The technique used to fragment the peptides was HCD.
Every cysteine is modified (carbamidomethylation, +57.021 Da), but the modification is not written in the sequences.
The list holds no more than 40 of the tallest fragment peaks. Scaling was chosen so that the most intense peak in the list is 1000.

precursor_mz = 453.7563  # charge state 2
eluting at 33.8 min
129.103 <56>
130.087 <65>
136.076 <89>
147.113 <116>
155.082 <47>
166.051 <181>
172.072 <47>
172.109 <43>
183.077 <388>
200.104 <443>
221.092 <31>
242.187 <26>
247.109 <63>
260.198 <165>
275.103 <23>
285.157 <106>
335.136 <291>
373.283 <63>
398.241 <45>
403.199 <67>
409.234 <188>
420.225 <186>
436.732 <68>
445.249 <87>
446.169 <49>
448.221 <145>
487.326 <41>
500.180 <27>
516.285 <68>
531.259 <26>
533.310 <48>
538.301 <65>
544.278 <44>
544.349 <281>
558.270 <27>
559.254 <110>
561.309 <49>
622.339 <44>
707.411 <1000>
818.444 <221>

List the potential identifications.
AQYGNILK 99%

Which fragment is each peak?
y1-H2O 129.10, y1-NH3 130.09, imm(Y) 136.08, y1 147.11, internal GN 172.07, a2 172.11, b2-NH3 183.08, b2 200.10, internal YG 221.09, y2-H2O 242.19, y2 260.20, internal GNI 285.16, internal YGN 335.14, y3 373.28, internal GNIL 398.24, p-NH3^2 445.25, internal YGNI 448.22, y4 487.33, y5 544.35, y6 707.41, y7-NH3 818.44

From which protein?
Nucleoporin NUP35 (NUP35, Q8NFH5), residues 194 to 201.

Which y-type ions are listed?
y1, y2, y3, y4, y5 and y6.

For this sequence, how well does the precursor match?
Calculated m/z 453.7558 implies an error of +1.1 ppm.